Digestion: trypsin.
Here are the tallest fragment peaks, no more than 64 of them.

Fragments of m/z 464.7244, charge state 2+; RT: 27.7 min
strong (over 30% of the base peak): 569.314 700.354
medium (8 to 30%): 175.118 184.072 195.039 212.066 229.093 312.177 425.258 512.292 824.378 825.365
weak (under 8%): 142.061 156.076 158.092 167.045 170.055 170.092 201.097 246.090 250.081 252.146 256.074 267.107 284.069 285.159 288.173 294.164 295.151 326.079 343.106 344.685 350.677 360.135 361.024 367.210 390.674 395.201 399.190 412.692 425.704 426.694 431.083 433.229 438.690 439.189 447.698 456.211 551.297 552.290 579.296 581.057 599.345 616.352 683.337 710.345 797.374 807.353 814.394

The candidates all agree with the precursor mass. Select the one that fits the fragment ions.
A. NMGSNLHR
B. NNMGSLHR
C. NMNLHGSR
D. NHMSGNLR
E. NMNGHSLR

Candidate B: NNMGSLHR.

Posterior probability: 0.99
Peak assignments:
y1-NH3 158.092
y1 175.118
a2 201.097
b2-NH3 212.066
b2 229.093
int(NM) 246.090
y5(2+) 285.159
y2-H2O 294.164
y2-NH3 295.151
y2 312.177
b3-NH3 343.106
y6(2+) 350.677
b3 360.135
int(GSLH) 395.201
y7-NH3(2+) 399.190
y3 425.258
precursor-NH3(2+) 456.211
y4 512.292
y5-NH3 552.290
y5 569.314
y6 700.354
y7-NH3 797.374
y7 814.394